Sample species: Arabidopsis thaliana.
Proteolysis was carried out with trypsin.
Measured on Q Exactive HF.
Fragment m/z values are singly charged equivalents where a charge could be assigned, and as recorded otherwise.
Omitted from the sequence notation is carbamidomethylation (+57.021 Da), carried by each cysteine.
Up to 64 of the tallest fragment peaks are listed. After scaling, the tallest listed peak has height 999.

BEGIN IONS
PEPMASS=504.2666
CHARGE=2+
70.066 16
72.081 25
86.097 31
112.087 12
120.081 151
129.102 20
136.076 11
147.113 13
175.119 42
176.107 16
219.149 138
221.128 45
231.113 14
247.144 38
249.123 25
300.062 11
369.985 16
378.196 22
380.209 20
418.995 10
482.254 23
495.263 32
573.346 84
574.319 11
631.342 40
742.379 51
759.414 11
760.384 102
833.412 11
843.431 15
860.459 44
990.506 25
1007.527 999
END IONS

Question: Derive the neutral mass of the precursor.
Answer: With 1.00728 as the proton mass, (m/z − 1.00728) × 2 = 1006.519 Da.

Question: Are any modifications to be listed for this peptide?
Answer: Negative.

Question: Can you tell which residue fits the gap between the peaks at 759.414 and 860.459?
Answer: Subtraction gives 101.045, which matches the residue mass of threonine (T) (101.048).

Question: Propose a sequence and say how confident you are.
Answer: FTADELRR - 99%

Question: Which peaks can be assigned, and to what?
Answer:
86.097  immonium L/I
112.087  immonium R-NH3
120.081  immonium F
175.119  y1
221.128  a2
231.113  b2-H2O
249.123  b2
380.209  y6²⁺
495.263  parent-H2O²⁺
573.346  y4
742.379  y6-NH3
759.414  y6
833.412  b7
843.431  y7-NH3
860.459  y7
1007.527  parent

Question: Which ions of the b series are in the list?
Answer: b2 and b7.

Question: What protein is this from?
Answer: Elongation factor 2 (LOS1, Q9ASR1), residues 4 to 11.

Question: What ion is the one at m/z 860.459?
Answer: The peak at m/z 860.459 is the ion y7, which here means the last 7 residues (TADELRR), charge 1+.